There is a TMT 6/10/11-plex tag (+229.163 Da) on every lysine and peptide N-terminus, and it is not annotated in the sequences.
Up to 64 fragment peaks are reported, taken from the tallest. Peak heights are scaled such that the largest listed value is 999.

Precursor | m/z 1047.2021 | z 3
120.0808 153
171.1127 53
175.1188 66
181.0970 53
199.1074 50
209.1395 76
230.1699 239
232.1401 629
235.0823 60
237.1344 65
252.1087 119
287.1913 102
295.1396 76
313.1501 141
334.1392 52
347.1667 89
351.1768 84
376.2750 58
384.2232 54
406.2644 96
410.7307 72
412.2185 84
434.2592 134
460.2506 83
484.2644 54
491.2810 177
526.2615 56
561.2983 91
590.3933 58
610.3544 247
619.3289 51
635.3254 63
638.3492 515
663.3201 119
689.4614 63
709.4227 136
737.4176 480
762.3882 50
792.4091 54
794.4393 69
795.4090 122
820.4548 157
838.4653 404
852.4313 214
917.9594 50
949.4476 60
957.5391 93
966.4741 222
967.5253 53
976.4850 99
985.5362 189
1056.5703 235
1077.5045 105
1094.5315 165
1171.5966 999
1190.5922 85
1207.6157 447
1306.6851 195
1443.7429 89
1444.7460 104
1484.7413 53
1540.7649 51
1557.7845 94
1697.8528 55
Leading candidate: GFGFVTFADPTNVNHVLQNGPHTLDGR
Estimated confidence: 0.99
Alternative assignments: none
Mods: only the fixed ones | Chemical formula: C138[13C]4H212N39[15N]O41 | Cleavages seen: 22 of 26 | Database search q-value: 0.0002 | Neutral mass: 3138.584 Da
Matched peaks:
120.08  imm(F)
171.11  int(PT-CO)
175.12  y1
181.10  int(PT-H2O)
199.11  int(PT)
209.14  int(HV-CO)
230.17  tag ion
232.14  y2
237.13  int(HV)
252.11  int(NH)
287.19  b1
295.14  int(PTN-H2O)
313.15  int(PTN)
334.14  int(FAD)
347.17  y3
351.18  int(VNH)
406.26  a2
412.22  int(PTNV)
434.26  b2
460.25  y4
491.28  b3
526.26  int(PTNVN)
561.30  y5
610.35  a4
638.35  b4
663.32  int(PTNVNH)
709.42  a5
737.42  b5
795.41  y7
820.45  b6-H2O
838.47  b6
852.43  y8
949.45  y9-NH3
957.54  a7
966.47  y9
967.53  b7-H2O
976.49  y18-NH3²⁺
985.54  b7
1056.57  b8
1077.50  y10-NH3
1094.53  y10
1171.60  b9
1190.59  y11-NH3
1207.62  y11
1306.69  y12
1443.74  y13
1444.75  y13 iso1
1540.76  y14-NH3
1557.78  y14

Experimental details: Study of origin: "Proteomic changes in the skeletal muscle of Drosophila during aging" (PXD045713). The sample analysed here came from Drosophila melanogaster. Cleavage enzyme: trypsin. Tandem mass spectra were obtained on Orbitrap Fusion by means of HCD fragmentation.